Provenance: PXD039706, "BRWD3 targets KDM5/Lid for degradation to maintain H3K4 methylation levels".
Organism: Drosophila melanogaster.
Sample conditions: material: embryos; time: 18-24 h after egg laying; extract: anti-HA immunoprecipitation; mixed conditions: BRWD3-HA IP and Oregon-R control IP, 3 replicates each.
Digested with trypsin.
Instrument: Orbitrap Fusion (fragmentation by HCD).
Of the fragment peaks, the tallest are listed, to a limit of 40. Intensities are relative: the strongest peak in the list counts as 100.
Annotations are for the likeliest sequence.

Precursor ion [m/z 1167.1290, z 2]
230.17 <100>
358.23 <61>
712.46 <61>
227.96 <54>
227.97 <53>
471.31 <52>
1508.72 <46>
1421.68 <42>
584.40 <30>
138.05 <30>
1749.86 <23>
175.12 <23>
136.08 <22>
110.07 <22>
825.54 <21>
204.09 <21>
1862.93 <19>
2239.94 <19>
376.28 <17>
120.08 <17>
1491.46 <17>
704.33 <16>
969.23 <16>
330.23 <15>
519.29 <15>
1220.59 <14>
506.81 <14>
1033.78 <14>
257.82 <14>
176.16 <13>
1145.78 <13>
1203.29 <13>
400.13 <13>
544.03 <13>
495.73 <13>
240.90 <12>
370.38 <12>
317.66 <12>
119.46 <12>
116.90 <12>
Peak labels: y1 175.12, y5 519.29, y12 1421.68, y13 1508.72, y15 1749.86, y16 1862.93, b1 358.23, b2 471.31, b3 584.40, b4 712.46, b5 825.54, a1 330.23, imm. F 120.08, tag ion 230.17
Best match: (tmt)-QLLQLSPFEQQC(cam)IGISSR
Assignment confidence: 0.90
Also possible: none
Modifications: a TMT 6/10/11-plex tag on the N-terminus and carbamidomethylation on C12 | Chemical formula: C99[13C]4H170N27[15N]O31S | Calculated mass: 2332.2412 Da | Explained intensity: 52% | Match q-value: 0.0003 | Order taken from the database: P7-I13, G14-S17